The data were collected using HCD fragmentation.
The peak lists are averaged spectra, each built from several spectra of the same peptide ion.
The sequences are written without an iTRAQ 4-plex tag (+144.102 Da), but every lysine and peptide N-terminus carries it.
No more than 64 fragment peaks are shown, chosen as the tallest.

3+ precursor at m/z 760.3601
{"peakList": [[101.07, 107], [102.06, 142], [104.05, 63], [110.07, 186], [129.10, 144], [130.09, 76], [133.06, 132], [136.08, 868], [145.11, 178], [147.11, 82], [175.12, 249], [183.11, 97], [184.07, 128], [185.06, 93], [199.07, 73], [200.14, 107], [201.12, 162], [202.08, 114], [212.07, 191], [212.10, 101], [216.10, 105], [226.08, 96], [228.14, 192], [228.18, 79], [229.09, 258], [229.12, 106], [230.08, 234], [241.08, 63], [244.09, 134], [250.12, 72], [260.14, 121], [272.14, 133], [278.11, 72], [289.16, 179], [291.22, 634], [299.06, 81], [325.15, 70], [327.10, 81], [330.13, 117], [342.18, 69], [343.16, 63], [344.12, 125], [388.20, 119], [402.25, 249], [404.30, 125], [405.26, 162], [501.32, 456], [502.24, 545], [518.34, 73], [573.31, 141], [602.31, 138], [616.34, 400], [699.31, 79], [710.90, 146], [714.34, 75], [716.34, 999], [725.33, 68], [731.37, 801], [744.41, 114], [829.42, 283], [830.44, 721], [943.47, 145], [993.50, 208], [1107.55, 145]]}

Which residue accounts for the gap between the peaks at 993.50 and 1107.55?
Between the peaks lies a gap of 114.05, matching asparagine (N), for which the residue mass is 114.04.

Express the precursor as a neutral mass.
Neutral mass: 2278.058 Da; formula: (m/z − 1.00728) × 3.

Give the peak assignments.
y1: 175.12
y2: 289.16
y3: 402.25
y4: 501.32
y5: 616.34
y6: 731.37
y7: 830.44
y8: 993.50
y9: 1107.55
b1: 260.14
b2: 388.20
b3: 502.24
b5: 716.34
b6: 829.42
b7: 943.47
y2-NH3: 272.14
y6-NH3: 714.34
b5-NH3: 699.31
internal-LN-CO: 200.14
internal-DL-CO: 201.12
internal-ND-CO: 202.08
internal-LN: 228.14
internal-NN: 229.09
internal-DL: 229.12
internal-ND: 230.08
internal-NY-CO: 250.12
internal-NY: 278.11
internal-VDD: 330.13
internal-QNV: 342.18
internal-DLN: 343.16
internal-NND: 344.12
imm(Q): 101.07
imm(Y): 136.08
intact tag: 145.11

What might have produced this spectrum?
  DQNVDLNNDNYVDDVINR 99%

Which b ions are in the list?
b1, b2, b3, b5, b6 and b7.

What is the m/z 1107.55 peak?
The identity of the m/z 1107.55 peak is y9: the last 9 residues (NYVDDVINR), charge 1+.

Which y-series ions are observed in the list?
y1, y2, y3, y4, y5, y6, y7, y8 and y9.